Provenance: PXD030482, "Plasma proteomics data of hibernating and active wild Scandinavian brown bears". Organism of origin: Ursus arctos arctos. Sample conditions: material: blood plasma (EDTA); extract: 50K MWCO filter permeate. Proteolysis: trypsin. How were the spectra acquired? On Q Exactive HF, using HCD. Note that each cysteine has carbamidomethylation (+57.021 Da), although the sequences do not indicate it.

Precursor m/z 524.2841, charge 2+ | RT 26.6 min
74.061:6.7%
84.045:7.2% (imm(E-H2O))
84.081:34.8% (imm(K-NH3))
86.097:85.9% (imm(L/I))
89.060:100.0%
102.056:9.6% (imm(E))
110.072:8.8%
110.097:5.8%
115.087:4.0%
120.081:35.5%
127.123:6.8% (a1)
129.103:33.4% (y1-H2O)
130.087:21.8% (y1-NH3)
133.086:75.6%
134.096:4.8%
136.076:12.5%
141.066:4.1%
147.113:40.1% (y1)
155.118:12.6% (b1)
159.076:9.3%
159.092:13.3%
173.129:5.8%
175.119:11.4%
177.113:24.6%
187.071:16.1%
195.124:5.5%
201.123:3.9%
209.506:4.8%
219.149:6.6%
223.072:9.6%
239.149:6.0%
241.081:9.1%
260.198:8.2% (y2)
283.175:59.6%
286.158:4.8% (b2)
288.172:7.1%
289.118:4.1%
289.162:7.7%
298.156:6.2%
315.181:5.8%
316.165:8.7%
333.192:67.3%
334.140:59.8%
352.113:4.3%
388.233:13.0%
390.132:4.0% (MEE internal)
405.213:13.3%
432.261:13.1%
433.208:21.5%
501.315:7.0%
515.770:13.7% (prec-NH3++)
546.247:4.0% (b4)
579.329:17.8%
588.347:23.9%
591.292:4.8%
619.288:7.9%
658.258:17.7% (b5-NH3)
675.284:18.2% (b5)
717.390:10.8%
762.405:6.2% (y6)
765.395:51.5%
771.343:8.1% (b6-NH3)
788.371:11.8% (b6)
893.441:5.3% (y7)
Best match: (+26.02)-KMMEEIIK (fairly confident)
Modifications: an acetaldehyde adduct on the N-terminus | Precursor mass error: +3.1 ppm | Intensity explained: 31% | Cleavages seen: 6 of 7 | Observed mass: 1046.554 Da | Order taken from the database: M3-E4